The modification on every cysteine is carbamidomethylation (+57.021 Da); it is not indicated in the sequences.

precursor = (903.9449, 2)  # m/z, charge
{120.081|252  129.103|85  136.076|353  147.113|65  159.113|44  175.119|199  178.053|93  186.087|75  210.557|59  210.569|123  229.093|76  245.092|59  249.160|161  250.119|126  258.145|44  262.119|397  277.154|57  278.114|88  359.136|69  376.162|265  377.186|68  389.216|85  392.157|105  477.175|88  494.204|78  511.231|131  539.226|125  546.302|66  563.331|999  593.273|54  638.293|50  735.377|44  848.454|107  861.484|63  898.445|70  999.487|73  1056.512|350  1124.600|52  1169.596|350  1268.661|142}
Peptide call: FNNYVLGTYGDPYKR
How sure: secure
Elemental formula: C84H119N21O24 | Calculated monoisotopic mass: 1805.8737 Da | Matched intensity: 78% | Cleavages seen: 10 of 14 | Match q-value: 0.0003
Assigned peaks:
{120.081|252 [immonium F]  129.103|85 [?]  136.076|353 [immonium Y]  147.113|65 [?]  159.113|44 [?]  175.119|199 [y1]  178.053|93 [?]  186.087|75 [?]  210.557|59 [?]  210.569|123 [?]  229.093|76 [internal-NN]  245.092|59 [b2-NH3]  249.160|161 [?]  250.119|126 [internal-NY-CO]  258.145|44 [?]  262.119|397 [b2]  277.154|57 [?]  278.114|88 [internal-NY]  359.136|69 [b3-NH3]  376.162|265 [b3]  377.186|68 [internal-NYV]  389.216|85 [internal-PYK]  392.157|105 [internal-NNY]  477.175|88 [?]  494.204|78 [?]  511.231|131 [a4]  539.226|125 [b4]  546.302|66 [y4-NH3]  563.331|999 [y4]  593.273|54 [?]  638.293|50 [b5]  735.377|44 [y6]  848.454|107 [?]  861.484|63 [?]  898.445|70 [y7]  999.487|73 [y8]  1056.512|350 [y9]  1124.600|52 [?]  1169.596|350 [y10]  1268.661|142 [y11]}

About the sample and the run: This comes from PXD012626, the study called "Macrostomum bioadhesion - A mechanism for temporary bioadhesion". The sample was sourced from Macrostomum lignano. Sample conditions: strain: DV1; material: tail tissue; extract: deglycosylated. Digestion enzyme: trypsin. The instrument was Q Exactive, and the fragmentation method was HCD.